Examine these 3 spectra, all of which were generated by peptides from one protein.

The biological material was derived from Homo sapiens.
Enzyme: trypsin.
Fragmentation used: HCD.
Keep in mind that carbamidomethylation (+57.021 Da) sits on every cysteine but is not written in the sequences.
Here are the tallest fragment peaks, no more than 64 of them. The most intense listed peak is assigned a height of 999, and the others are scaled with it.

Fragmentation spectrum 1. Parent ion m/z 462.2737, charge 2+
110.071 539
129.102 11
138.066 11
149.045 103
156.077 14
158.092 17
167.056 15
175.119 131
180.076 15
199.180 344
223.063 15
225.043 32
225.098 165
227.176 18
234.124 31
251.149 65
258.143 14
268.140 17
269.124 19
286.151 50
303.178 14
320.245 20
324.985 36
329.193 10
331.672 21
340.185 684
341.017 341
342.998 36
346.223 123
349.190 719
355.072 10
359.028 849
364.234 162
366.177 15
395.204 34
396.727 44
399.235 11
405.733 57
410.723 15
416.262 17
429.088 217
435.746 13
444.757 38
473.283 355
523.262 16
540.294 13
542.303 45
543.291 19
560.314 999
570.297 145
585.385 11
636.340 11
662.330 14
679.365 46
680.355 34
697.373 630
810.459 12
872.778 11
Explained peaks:
y5	560.31
y6^2	349.19
y6-H2O^2	340.19
y6	697.37
imm. H	110.07
y4	473.28
a2	199.18
HS internal	225.10
b3	364.23
y1	175.12
b3-H2O	346.22
IH internal	251.15
y7^2	405.73
y2-NH3	286.15
y6-H2O	679.37
y5-H2O	542.30
y7-H2O^2	396.73
IHSG internal	395.20
y5-NH3	543.29
b2	227.18
y3	416.26
y1-NH3	158.09
SGI internal	258.14
y2	303.18
y7	810.46
y3-NH3	399.24
Peptide: LIHSGIQR
Confidence in the match: 0.99

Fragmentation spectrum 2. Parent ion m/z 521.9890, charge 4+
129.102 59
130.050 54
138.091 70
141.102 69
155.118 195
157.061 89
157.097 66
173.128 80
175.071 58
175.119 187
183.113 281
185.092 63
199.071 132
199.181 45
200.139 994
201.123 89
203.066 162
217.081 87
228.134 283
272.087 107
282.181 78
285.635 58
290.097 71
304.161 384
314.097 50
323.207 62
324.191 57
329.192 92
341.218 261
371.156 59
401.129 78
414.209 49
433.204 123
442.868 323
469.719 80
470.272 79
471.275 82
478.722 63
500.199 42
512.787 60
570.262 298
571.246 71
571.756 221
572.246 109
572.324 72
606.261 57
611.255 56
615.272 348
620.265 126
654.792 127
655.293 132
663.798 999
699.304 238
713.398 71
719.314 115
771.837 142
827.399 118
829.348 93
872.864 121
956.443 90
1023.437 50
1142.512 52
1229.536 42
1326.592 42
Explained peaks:
y11^2	663.80
a2	200.14
y2	304.16
y10^2	615.27
y11^3	442.87
y4	570.26
b2	228.13
LS-H2O internal	183.11
b3	341.22
y5	699.30
y9^2	571.76
y1	175.12
SD internal	203.07
y13^2	771.84
y11-H2O^2 13C	655.29
SE-H2O internal	199.07
y11-H2O^2	654.79
y3	433.20
y15^2	872.86
y6	827.40
y12-H2O^2	719.31
SDS-H2O internal	272.09
y14^2	829.35
y7	956.44
LS internal	201.12
SE internal	217.08
LS-CO internal	173.13
y7-H2O^2	469.72
SDS internal	290.10
PS-CO internal	157.10
PS internal	185.09
y7^2	478.72
b3-H2O	323.21
EPSG internal	371.16
SD-CO internal	175.07
y4^2	285.64
y10-H2O^2	606.26
b3-NH3	324.19
y9	1142.51
PSGEE internal	500.20
y10	1229.54
y11	1326.59
Peptide: NLLSDSEPSGEEKEHEER
Confidence in the match: 0.99

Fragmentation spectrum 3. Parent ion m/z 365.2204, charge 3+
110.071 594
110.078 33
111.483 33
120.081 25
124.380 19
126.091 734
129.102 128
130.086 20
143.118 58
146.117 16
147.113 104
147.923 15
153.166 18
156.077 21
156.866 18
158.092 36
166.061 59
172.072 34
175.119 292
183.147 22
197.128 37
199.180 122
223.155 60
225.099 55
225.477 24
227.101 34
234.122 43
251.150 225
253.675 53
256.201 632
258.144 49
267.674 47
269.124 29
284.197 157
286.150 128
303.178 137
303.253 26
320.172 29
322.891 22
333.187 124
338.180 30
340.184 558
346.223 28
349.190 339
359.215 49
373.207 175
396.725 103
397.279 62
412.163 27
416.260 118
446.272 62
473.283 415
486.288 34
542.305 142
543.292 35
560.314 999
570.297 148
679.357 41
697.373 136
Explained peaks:
y5	560.31
a2	256.20
imm. H	110.07
y6-H2O^2	340.18
y4	473.28
y6^2	349.19
y1	175.12
IH internal	251.15
b2	284.20
y5-H2O	542.31
y2	303.18
y6	697.37
y2-NH3	286.15
y3	416.26
y7-H2O^2	396.73
b3	397.28
IH-CO internal	223.16
a1	143.12
HS internal	225.10
precursor-H2O^3	359.22
SGI internal	258.14
b4^2	267.67
y6-H2O	679.36
y1-NH3	158.09
y5-NH3	543.29
IHS internal	338.18
IHS-H2O internal	320.17
Peptide: (ac)-KLIHSGIQR
Confidence in the match: 0.90
Competing matches: K(ac)LIHSGIQR (prob. 0.10)

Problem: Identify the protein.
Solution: Protein FAM170A (FAM170A, A1A519).

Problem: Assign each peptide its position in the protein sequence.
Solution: KLIHSGIQR (66-74), LIHSGIQR (67-74), NLLSDSEPSGEEKEHEER (180-197).

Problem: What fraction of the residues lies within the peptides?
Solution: Of the 330 residues in the protein, the peptides cover 27, or 8%.